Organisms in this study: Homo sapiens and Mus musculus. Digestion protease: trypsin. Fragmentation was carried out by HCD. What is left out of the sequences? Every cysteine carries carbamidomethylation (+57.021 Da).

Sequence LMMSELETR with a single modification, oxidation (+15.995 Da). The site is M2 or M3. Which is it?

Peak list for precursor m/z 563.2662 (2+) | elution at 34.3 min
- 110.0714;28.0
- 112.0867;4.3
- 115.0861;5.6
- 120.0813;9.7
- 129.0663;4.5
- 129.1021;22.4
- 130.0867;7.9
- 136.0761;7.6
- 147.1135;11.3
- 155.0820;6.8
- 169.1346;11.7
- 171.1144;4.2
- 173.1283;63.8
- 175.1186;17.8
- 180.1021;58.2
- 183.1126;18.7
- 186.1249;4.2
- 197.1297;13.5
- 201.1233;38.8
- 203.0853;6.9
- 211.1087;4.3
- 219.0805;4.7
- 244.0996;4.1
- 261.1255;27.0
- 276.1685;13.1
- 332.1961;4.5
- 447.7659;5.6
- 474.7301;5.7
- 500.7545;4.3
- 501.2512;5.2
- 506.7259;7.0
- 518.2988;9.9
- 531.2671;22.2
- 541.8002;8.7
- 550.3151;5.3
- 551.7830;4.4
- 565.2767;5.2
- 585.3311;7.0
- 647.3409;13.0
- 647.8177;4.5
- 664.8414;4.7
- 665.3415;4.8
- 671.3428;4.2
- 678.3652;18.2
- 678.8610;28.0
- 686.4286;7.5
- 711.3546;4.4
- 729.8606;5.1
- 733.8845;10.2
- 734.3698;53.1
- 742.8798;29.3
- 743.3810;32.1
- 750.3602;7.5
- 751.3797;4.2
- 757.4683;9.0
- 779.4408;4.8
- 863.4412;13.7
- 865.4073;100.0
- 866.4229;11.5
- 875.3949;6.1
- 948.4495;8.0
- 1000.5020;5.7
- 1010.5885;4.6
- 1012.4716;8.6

Agreement with b2 at 261.1255 and y7 at 865.4073 is found for M2 but not for M3. The site is M2, and the peptide is written LM[Oxidation]MSELETR.

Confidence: 99%
Fragment matches: 112.0867 is imm(R-17) | 175.1186 is y1 | 197.1297 is b2-64 | 261.1255 is b2 | 276.1685 is y2 | 474.7301 is y8-64(2+) | 506.7259 is y8(2+) | 518.2988 is y4 | 531.2671 is precursor-64(2+) | 647.3409 is y5 | 734.3698 is y6 | 865.4073 is y7 | 948.4495 is y8-64